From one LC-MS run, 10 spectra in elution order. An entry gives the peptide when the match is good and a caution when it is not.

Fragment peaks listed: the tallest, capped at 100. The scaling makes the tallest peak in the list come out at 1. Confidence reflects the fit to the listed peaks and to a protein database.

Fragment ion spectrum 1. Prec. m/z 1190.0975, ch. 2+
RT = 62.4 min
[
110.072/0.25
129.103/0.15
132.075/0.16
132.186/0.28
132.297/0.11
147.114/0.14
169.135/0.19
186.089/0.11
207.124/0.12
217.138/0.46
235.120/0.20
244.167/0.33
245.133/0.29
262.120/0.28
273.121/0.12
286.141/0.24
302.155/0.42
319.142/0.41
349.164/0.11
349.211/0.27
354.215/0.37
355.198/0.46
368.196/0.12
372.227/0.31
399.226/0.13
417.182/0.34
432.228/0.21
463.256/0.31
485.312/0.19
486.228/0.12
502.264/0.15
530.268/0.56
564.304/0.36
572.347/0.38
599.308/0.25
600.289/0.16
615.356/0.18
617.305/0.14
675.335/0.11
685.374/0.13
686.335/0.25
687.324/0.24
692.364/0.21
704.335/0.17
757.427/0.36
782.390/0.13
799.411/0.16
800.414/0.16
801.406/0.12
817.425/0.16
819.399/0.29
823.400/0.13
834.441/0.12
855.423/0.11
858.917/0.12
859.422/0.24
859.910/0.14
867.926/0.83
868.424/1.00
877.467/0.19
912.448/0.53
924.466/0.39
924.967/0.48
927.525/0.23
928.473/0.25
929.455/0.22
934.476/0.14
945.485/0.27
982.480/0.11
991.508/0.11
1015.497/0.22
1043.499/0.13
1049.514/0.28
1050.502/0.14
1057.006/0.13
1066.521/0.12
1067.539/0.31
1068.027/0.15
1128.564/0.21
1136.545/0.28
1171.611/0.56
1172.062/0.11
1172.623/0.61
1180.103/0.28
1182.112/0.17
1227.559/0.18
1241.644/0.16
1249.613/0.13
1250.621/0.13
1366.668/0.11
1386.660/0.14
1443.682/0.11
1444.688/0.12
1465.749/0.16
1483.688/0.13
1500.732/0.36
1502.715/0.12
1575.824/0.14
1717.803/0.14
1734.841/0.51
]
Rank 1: IMGLDLPHGGHLSHGYQTNTTK as its M+2 isotope (almost certain, 99%)
Backbone bonds with an ion: 18 of 21
Neutral mass: 2378.180 Da (M+2 peak)
Residues the ladder does not order: I1-M2, L4-D5
Fragment matches: 147.11: y1 | 349.21: y3 | 463.26: y4 | 564.30: y5 | 692.36: y6 | 855.42: y7 | 912.45: y8 | 1049.51: y9 | 1136.55: y10 | 1249.61: y11 | 1500.73: y14 | 819.40: y15 2+ | 1734.84: y16 | 867.93: y16 2+ | 924.47: y17 2+ | 245.13: b2 | 302.16: b3 | 530.27: b5 | 877.47: b8 | 934.48: b9 | 991.51: b10 | 1128.56: b11 | 1241.64: b12 | 1465.75: b14 | 129.10: y1-H2O | 675.34: y6-NH3 | 1483.69: y14-NH3 | 1717.80: y16-NH3 | 858.92: y16-H2O 2+ | 859.42: y16-NH3 2+ | 1057.01: b20-NH3 2+ | 217.14: a2 | 1180.10: precursor-H2O 2+ | 286.14: internal GLD | 349.16: internal PHGG | 399.23: internal GLDL | 417.18: internal MGLD | 599.31: internal PHGGHL | 110.07: imm(H) | 868.42: y16 2+ isotope | 924.97: y17 2+ isotope | 1250.62: y11 isotope

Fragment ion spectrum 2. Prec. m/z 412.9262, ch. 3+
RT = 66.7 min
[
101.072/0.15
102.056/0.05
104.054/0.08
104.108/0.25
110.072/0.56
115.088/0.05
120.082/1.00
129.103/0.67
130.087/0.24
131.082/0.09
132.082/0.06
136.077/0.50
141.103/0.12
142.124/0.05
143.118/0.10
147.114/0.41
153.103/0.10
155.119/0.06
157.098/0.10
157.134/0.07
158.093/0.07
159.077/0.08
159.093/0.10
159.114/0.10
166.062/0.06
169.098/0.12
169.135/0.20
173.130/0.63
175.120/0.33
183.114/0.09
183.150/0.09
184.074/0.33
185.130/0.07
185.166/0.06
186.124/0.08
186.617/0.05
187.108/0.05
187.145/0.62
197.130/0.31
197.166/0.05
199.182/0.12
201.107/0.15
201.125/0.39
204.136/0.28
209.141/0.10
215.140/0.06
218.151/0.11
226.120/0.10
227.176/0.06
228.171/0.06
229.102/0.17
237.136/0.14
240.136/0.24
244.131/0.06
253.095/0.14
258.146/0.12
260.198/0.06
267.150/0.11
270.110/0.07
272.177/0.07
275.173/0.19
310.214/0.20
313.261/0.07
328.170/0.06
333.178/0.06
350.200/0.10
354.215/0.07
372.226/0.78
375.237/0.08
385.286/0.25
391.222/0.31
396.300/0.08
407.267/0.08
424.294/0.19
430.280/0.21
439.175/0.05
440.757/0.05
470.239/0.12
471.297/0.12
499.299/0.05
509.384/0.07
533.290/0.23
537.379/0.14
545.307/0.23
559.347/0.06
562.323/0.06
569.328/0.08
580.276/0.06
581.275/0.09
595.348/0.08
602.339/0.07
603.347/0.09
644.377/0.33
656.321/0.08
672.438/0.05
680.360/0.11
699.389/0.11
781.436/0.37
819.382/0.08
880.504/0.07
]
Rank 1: KVPVLPMVPAGK as its M+1 isotope (almost certain, 99%)
Backbone bonds with an ion: 9 of 11
Neutral mass: 1235.757 Da (M+1 peak)
Residues the ladder does not order: K1-V2, P3-V4
Fragment matches: 147.11: y1 | 204.14: y2 | 275.17: y3 | 372.23: y4 | 186.62: y4 2+ | 471.30: y5 | 602.34: y6 | 699.39: y7 | 350.20: y7 2+ | 228.17: b2 | 424.29: b4 | 537.38: b5 | 129.10: y1-H2O | 130.09: y1-NH3 | 186.12: y2-H2O | 187.11: y2-NH3 | 258.15: y3-NH3 | 354.22: y4-H2O | 407.27: b4-NH3 | 396.30: a4 | 509.38: a5 | 104.05: imm(M) | 603.35: y6 isotope

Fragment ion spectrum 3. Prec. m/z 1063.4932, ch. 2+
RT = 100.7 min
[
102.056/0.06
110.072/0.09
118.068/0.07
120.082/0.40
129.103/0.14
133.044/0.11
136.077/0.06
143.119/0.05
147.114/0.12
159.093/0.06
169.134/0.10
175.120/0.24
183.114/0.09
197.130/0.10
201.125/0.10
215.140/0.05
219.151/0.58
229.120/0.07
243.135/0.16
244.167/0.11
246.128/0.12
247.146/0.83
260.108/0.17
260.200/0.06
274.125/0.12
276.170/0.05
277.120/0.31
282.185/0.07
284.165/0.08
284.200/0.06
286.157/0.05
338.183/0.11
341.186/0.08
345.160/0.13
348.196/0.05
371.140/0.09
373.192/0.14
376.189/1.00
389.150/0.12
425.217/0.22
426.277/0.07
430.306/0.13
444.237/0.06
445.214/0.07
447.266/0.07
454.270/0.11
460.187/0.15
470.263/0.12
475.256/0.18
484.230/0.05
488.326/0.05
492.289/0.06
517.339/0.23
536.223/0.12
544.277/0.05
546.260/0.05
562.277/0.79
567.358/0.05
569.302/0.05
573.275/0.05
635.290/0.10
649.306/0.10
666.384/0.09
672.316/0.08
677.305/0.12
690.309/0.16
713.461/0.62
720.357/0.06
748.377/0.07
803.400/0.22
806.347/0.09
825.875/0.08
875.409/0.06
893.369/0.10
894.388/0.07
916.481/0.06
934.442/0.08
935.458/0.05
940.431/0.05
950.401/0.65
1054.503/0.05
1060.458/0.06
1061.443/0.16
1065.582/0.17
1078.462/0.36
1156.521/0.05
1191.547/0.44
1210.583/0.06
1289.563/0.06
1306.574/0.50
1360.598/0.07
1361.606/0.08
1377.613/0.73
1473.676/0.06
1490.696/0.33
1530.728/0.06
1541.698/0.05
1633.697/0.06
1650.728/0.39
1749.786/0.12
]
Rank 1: VFEVC(cam)LADLQGSEDHSYR as its M+1 isotope (almost certain, 99%)
Backbone bonds with an ion: 15 of 17
Neutral mass: 2124.972 Da (M+1 peak)
Residues the ladder does not order: V1-F2, G11-S12
Fragment matches: 175.12: y1 | 338.18: y2 | 425.22: y3 | 562.28: y4 | 677.31: y5 | 806.35: y6 | 950.40: y8 | 1078.46: y9 | 1191.55: y10 | 1306.57: y11 | 1377.61: y12 | 1490.70: y13 | 1650.73: y14 | 825.88: y14 2+ | 1749.79: y15 | 875.41: y15 2+ | 247.15: b2 | 376.19: b3 | 475.26: b4 | 635.29: b5 | 748.38: b6 | 934.44: b8 | 1060.46: y9-H2O | 1061.44: y9-NH3 | 1473.68: y13-NH3 | 1633.70: y14-NH3 | 219.15: a2 | 348.20: a3 | 447.27: a4 | 201.13: internal EV-CO | 229.12: internal EV | 246.13: internal C(cam)L-CO | 260.11: internal VC(cam) | 274.13: internal C(cam)L | 277.12: internal FE | 345.16: internal C(cam)LA | 371.14: internal EVC(cam)-H2O | 373.19: internal VC(cam)L | 389.15: internal EVC(cam) | 460.19: internal C(cam)LAD | 536.22: internal FEVC(cam) | 102.06: imm(E) | 110.07: imm(H) | 120.08: imm(F) | 133.04: imm(C(cam)) | 136.08: imm(Y)

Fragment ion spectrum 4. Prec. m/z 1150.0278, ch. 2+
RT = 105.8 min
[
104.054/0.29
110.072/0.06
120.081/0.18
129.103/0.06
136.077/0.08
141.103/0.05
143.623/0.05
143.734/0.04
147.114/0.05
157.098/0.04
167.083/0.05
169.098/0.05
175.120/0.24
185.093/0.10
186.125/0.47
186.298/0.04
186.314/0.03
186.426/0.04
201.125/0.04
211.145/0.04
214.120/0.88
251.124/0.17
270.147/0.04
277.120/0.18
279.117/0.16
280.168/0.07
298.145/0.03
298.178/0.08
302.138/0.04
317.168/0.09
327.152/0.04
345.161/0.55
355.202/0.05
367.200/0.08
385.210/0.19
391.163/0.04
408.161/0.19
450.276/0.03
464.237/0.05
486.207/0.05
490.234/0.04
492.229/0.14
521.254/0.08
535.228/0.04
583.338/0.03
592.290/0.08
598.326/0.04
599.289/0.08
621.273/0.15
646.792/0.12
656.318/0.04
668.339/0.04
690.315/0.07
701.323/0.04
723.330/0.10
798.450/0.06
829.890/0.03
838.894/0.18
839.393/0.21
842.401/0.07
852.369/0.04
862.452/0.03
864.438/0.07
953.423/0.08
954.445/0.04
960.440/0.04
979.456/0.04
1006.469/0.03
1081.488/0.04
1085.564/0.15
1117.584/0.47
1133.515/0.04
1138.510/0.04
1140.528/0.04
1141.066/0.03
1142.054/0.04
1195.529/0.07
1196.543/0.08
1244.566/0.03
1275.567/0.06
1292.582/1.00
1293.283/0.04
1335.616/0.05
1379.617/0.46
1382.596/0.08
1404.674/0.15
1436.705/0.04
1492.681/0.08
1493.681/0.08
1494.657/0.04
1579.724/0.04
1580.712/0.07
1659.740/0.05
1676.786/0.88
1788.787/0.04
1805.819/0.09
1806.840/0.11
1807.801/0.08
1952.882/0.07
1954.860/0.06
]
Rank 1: NVMFEPSLSPGGGATEMAC(cam)SVR as its M+2 isotope (almost certain, 99%)
Backbone bonds with an ion: 17 of 21
Neutral mass: 2298.041 Da (M+2 peak)
Residues the ladder does not order: N1-V2, G13-A14, C19-V21
Fragment matches: 175.12: y1 | 521.25: y4 | 592.29: y5 | 723.33: y6 | 852.37: y7 | 953.42: y8 | 1081.49: y10 | 1138.51: y11 | 1195.53: y12 | 1292.58: y13 | 646.79: y13 2+ | 1379.62: y14 | 690.32: y14 2+ | 1492.68: y15 | 1579.72: y16 | 1676.79: y17 | 838.89: y17 2+ | 1805.82: y18 | 1952.88: y19 | 214.12: b2 | 345.16: b3 | 492.23: b4 | 621.27: b5 | 1275.57: y13-NH3 | 1659.74: y17-NH3 | 829.89: y17-H2O 2+ | 1788.79: y18-NH3 | 327.15: b3-H2O | 186.13: a2 | 317.17: a3 | 464.24: a4 | 1140.53: precursor-NH3 2+ | 157.10: internal PS-CO | 167.08: internal PS-H2O | 185.09: internal PS | 201.13: internal SL | 251.12: internal MF-CO | 277.12: internal FE | 279.12: internal MF | 280.17: internal PSL-H2O | 298.18: internal PSL | 302.14: internal ATE | 355.20: internal LSPG | 385.21: internal PSLS | 408.16: internal MFE | 104.05: imm(M) | 120.08: imm(F) | 839.39: y17 2+ isotope | 1493.68: y15 isotope

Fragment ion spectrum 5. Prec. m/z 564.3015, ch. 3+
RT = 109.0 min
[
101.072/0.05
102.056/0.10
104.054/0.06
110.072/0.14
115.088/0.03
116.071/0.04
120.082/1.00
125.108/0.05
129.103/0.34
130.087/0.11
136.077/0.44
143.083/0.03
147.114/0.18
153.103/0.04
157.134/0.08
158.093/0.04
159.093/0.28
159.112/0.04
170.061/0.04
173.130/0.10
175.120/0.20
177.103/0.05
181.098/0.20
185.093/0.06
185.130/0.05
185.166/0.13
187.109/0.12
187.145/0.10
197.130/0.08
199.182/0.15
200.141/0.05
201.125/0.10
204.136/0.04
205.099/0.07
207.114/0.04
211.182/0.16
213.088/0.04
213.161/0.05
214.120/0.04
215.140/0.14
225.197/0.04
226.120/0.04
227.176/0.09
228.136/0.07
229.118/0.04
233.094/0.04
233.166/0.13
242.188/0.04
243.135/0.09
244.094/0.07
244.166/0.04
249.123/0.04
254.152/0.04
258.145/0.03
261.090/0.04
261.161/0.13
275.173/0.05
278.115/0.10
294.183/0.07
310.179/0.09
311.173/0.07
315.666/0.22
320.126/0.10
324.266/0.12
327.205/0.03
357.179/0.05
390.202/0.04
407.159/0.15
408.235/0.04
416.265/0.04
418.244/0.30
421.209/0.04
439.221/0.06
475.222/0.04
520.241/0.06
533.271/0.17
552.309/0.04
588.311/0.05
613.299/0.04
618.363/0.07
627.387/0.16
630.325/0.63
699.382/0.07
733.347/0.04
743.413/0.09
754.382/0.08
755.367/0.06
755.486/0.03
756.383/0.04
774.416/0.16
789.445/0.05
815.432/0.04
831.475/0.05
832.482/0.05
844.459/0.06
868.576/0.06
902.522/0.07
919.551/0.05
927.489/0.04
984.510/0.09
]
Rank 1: YNEIVNLTLPDGSVR as its M+1 isotope (almost certain, 98%)
Backbone bonds with an ion: 9 of 14
Neutral mass: 1689.883 Da (M+1 peak)
Residues the ladder does not order: Y1-N2, V5-L7, G12-V14
Fragment matches: 175.12: y1 | 418.24: y4 | 533.27: y5 | 630.33: y6 | 315.67: y6 2+ | 743.41: y7 | 844.46: y8 | 278.12: b2 | 407.16: b3 | 520.24: b4 | 158.09: y1-NH3 | 613.30: y6-NH3 | 261.09: b2-NH3 | 327.21: internal IVN | 357.18: internal NEI | 102.06: imm(E) | 136.08: imm(Y)

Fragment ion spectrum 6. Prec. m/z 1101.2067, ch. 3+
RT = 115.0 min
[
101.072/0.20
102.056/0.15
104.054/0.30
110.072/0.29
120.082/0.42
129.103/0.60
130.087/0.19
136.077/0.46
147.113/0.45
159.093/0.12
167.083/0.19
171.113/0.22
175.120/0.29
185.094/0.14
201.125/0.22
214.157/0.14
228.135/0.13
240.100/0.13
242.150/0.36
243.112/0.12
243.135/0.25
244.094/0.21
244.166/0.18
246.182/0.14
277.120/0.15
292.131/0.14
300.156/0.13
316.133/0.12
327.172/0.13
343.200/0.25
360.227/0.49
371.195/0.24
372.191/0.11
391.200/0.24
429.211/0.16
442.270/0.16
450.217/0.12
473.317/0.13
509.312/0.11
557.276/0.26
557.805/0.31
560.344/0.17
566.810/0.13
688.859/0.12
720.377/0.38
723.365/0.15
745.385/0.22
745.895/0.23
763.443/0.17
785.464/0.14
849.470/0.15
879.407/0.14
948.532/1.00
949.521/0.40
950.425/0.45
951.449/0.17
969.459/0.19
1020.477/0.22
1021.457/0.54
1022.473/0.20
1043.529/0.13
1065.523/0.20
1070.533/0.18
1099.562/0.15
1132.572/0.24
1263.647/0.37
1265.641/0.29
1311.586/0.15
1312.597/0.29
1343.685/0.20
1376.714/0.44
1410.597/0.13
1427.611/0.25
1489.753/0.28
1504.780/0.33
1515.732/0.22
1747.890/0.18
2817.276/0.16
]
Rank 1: VTLQLAHGQPSMIQLEQDYQAN(deam)DC(cam)SINVK (highly likely, 95%)
Backbone bonds with an ion: 18 of 28
Neutral mass: 3300.598 Da
Residues the ladder does not order: V1-T2, L3-Q4, L5-H7, G8-Q9, P10-S11, L15-Q17, Y19-Q20, N22-D23
Fragment matches: 147.11: y1 | 246.18: y2 | 360.23: y3 | 473.32: y4 | 560.34: y5 | 720.38: y6 | 950.43: y8 | 1021.46: y9 | 1312.60: y11 | 1427.61: y12 | 201.13: b2 | 442.27: b4 | 763.44: b7 | 948.53: b9 | 566.81: b11 2+ | 1263.65: b12 | 1376.71: b13 | 688.86: b13 2+ | 1504.78: b14 | 129.10: y1-H2O | 130.09: y1-NH3 | 343.20: y3-NH3 | 1410.60: y12-NH3 | 557.81: b11-H2O 2+ | 1132.57: b20-NH3 2+ | 167.08: internal PS-H2O | 185.09: internal PS | 214.16: internal LQ-CO | 228.14: internal IN | 242.15: internal LQ | 243.14: internal LE | 244.09: internal QD | 292.13: internal YQ | 316.13: internal PSM | 371.20: internal QLE | 557.28: internal PSMIQ | 101.07: imm(Q) | 102.06: imm(E) | 104.05: imm(M) | 110.07: imm(H) | 136.08: imm(Y)

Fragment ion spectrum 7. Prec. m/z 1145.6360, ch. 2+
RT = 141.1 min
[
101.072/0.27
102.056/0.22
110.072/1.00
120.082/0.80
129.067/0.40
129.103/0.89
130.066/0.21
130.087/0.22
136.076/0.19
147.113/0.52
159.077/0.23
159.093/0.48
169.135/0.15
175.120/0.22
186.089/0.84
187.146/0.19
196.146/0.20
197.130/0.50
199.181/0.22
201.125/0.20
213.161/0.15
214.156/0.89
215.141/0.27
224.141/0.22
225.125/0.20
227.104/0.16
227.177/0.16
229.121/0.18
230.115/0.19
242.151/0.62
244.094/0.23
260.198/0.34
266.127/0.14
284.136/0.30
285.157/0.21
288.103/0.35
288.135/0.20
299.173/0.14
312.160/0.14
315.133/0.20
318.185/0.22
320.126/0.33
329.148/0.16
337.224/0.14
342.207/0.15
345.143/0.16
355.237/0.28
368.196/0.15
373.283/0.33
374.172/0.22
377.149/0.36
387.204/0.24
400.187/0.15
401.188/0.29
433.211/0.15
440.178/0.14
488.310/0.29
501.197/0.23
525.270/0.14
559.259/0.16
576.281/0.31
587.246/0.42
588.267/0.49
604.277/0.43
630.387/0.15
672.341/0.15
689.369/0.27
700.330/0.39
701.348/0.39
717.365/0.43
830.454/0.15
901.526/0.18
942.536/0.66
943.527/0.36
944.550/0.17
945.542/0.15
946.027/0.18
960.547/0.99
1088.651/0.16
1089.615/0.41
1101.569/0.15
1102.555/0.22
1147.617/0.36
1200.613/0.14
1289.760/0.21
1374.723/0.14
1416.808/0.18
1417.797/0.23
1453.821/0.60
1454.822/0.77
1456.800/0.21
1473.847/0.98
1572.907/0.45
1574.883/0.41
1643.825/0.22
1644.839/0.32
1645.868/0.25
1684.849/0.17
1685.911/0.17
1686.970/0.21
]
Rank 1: ANVDGFLVGGASLKPEFVDIIK as its M+1 isotope (almost certain, 99%)
Backbone bonds with an ion: 13 of 21
Neutral mass: 2289.257 Da (M+1 peak)
Residues the ladder does not order: A1-N2, G5-F6, G10-L13, P15-V18
Fragment matches: 147.11: y1 | 260.20: y2 | 373.28: y3 | 488.31: y4 | 960.55: y8 | 1088.65: y9 | 1416.81: y13 | 1473.85: y14 | 1572.91: y15 | 945.54: y18 2+ | 186.09: b2 | 285.16: b3 | 400.19: b4 | 604.28: b6 | 717.37: b7 | 129.10: y1-H2O | 130.09: y1-NH3 | 942.54: y8-H2O | 943.53: y8-NH3 | 1456.80: y14-NH3 | 440.18: b5-NH3 | 587.25: b6-NH3 | 700.33: b7-NH3 | 576.28: a6 | 689.37: a7 | 318.19: internal GFL | 320.13: internal DGF | 329.15: internal NVD | 342.21: internal DII | 374.17: internal PEF | 433.21: internal DGFL | 588.27: internal PEFVD | 102.06: imm(E) | 120.08: imm(F)

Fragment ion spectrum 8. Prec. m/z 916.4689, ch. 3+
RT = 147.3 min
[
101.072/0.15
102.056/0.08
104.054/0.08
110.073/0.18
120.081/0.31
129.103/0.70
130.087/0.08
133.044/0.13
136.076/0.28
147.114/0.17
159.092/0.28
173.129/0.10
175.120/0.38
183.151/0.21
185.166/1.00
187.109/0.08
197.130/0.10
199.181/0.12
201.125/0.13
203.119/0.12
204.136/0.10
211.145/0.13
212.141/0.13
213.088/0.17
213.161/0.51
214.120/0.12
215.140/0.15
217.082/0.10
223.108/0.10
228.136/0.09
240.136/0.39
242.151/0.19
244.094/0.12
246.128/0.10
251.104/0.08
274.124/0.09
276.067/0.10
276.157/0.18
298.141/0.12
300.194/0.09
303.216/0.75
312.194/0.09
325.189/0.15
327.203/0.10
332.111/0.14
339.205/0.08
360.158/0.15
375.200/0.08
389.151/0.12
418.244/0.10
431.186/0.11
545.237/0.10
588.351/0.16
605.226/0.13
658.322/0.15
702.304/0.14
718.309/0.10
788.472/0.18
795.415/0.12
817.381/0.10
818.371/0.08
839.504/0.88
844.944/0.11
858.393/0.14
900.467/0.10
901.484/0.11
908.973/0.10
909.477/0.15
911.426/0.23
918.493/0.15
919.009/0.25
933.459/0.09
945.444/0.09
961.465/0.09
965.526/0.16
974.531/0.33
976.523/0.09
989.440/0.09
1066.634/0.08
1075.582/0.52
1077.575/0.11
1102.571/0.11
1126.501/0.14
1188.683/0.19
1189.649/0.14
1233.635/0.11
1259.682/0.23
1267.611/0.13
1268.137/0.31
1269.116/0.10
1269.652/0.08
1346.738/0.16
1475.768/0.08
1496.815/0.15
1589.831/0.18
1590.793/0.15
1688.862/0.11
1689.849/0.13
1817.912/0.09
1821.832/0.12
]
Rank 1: IVSEDC(cam)LLQ(deam)VDQSAITGESLAVDKR (more likely than not, 75%) or IVSEDC(cam)LLQVDQSAITGESLAVDKR as its M+1 isotope (less likely, 15%)
The extra dalton could be deamidation or an isotope peak.
Neutral mass: 2746.385 Da
Fragment matches (best match): 175.12: y1 | 303.22: y2 | 418.24: y3 | 588.35: y5 | 788.47: y7 | 974.53: y9 | 1075.58: y10 | 1346.74: y13 | 1589.83: y15 | 795.42: y15 2+ | 844.94: y16 2+ | 909.48: y17 2+ | 1102.57: y20 2+ | 1268.14: y23 2+ | 213.16: b2 | 300.19: b3 | 817.38: b7 | 185.17: a2 | 332.11: internal SED | 389.15: internal DC(cam)L | 101.07: imm(Q) | 102.06: imm(E) | 133.04: imm(C(cam))

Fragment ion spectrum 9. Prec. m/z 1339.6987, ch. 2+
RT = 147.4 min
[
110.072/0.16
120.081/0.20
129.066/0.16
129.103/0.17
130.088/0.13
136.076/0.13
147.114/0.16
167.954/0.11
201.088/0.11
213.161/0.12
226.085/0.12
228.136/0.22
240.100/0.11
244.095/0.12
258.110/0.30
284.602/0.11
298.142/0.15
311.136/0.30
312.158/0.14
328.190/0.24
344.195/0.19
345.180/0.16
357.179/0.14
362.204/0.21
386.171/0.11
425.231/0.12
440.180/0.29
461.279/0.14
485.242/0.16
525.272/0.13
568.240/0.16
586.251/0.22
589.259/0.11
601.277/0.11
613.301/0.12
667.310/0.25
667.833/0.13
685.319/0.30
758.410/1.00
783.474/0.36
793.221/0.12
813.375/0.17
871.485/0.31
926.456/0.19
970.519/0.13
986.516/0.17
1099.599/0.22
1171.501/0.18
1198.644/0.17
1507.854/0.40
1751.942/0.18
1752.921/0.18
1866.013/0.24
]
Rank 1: EAGAEQVQIDEPVLVLDLPEAVQSK as its M+1 isotope (more likely than not, 70%) or EAGAEQVQ(deam)IDEPVLVLDLPEAVQSK (less likely, 20%)
The extra dalton could be deamidation or an isotope peak.
Neutral mass: 2677.383 Da (M+1 peak)
Fragment matches (best match): 147.11: y1 | 362.20: y3 | 461.28: y4 | 758.41: y7 | 871.49: y8 | 986.52: y9 | 1099.60: y10 | 1198.64: y11 | 1507.85: y14 | 1751.94: y16 | 201.09: b2 | 258.11: b3 | 586.25: b6 | 685.32: b7 | 813.38: b8 | 926.46: b9 | 129.10: y1-H2O | 130.09: y1-NH3 | 344.20: y3-H2O | 345.18: y3-NH3 | 240.10: b3-H2O | 311.14: b4-H2O | 440.18: b5-H2O | 568.24: b6-H2O | 667.31: b7-H2O | 129.07: internal AG | 213.16: internal VL | 228.14: internal QV | 298.14: internal PEA | 328.19: internal VLD | 357.18: internal EQV | 386.17: internal GAEQ | 525.27: internal PEAVQ

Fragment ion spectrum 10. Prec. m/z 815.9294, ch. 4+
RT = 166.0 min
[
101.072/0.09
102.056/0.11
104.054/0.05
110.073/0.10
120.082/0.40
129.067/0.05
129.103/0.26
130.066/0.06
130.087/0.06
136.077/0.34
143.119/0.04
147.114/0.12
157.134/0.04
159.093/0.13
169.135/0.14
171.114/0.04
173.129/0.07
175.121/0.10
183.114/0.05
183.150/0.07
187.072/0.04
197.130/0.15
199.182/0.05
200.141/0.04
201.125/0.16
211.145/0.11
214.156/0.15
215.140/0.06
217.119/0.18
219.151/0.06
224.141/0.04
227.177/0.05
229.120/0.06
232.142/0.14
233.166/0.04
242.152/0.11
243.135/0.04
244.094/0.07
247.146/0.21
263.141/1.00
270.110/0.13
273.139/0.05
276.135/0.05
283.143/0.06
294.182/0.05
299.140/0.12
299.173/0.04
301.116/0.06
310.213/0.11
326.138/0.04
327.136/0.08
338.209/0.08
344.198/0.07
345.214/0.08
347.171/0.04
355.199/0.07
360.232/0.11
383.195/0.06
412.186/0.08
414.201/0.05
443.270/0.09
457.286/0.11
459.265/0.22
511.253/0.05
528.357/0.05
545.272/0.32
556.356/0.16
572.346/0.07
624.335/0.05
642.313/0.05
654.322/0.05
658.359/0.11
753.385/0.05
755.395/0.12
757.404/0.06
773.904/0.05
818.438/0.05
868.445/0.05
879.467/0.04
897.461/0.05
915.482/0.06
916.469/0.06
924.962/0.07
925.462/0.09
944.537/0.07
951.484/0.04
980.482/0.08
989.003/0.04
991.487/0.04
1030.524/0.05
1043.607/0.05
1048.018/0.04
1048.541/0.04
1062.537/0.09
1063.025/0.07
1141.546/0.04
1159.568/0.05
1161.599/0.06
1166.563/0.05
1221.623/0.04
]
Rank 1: N(deam)GQLVEIPANEVVPGDILQLEDGTVIPTDGR as its M+1 isotope (highly likely, 85%)
Backbone bonds with an ion: 12 of 30
Neutral mass: 3259.688 Da (M+1 peak)
Residues the ladder does not order: N1-Q3, V5-E6, P8-I17, L18-L20, D22-V25, P27-T28
Fragment matches: 175.12: y1 | 232.14: y2 | 347.17: y3 | 545.27: y5 | 273.14: y5 2+ | 658.36: y6 | 1030.52: y10 | 1159.57: y11 | 757.40: y14 2+ | 301.12: b3 | 414.20: b4 | 642.31: b6 | 755.40: b7 | 1141.55: y11-H2O | 101.07: imm(Q) | 102.06: imm(E)

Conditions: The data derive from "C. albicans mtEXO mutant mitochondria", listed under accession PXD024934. Species sampled: Candida albicans. Sample conditions: material: isolated mitochondria; extract: FASP trypsin digest. Digestion protease: trypsin. Recorded with HCD fragmentation (instrument: LTQ Orbitrap Elite).